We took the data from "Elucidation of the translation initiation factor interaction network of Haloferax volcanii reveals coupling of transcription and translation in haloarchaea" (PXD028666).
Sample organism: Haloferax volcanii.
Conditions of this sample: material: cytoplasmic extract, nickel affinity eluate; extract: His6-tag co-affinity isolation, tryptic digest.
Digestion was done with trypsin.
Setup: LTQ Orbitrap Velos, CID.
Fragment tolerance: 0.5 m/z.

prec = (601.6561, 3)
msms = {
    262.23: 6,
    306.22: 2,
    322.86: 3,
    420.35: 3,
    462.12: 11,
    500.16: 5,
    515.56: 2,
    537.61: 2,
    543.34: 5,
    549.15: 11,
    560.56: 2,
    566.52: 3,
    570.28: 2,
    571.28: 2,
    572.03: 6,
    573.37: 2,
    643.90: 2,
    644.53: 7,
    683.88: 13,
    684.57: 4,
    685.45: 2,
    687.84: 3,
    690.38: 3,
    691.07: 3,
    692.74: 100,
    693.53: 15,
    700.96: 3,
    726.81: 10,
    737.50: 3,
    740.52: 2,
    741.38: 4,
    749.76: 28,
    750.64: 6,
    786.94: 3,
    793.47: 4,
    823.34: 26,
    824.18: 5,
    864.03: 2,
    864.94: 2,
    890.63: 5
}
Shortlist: {"SAFNPSGIRAGTPGLTTR": "90%"}
Elemental formula: C77H127N25O25; Theoretical neutral mass: 1801.9435 Da; Error: +1.6 ppm; Explained intensity: 61%; Backbone bonds with an ion: 5 of 17; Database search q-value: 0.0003; Observed mass: 1801.946 Da; Residues whose order the peaks leave open: S1-A2, S6-I8, R9-R18
Ions assigned:
| m/z | ion |
|---|---|
| 515.56 | y10^2 |
| 643.90 | y13^2 |
| 692.74 | y14^2 |
| 462.12 | y14^3 |
| 749.76 | y15^2 |
| 823.34 | y16^2 |
| 549.15 | y16^3 |
| 306.22 | b3 |
| 420.35 | b4 |
| 683.88 | y14-17^2 or y14-18^2 |